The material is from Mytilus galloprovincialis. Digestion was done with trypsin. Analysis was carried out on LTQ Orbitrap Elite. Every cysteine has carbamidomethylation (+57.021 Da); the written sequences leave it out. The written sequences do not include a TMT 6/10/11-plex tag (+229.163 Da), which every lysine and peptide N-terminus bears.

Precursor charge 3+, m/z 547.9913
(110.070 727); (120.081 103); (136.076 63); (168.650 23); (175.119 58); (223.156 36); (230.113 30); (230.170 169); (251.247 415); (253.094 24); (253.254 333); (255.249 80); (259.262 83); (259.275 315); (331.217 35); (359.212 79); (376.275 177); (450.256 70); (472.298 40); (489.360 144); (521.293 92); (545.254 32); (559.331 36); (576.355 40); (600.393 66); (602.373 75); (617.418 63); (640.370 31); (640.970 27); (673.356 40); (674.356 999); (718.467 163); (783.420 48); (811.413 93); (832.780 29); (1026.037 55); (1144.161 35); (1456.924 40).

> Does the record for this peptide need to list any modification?
No, none.

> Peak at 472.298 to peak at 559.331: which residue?
The difference is 87.033, which corresponds to serine (S), residue mass 87.032.

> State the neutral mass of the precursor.
(m/z − 1.00728) × 3 = 1640.952 Da.

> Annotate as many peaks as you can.
- 376.28: y1
- 489.36: y2
- 617.42: y3
- 718.47: y4
- 359.21: b1
- 472.30: b2
- 559.33: b3
- 674.36: b4
- 811.41: b5
- 600.39: y3-NH3
- 331.22: a1
- 783.42: a5
- 230.11: TQ internal
- 253.09: DH internal
- 110.07: H immonium
- 230.17: intact tag

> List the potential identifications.
* EISDHITQLK (0.99)

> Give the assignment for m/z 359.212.
The peak at m/z 359.212 is the ion b1, which here means the first residue (E), charge 1+.

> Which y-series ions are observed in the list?
y1, y2, y3 and y4.

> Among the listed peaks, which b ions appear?
b1, b2, b3, b4 and b5.

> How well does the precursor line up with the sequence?
Calculation gives m/z 547.9907, hence an error of +1.1 ppm.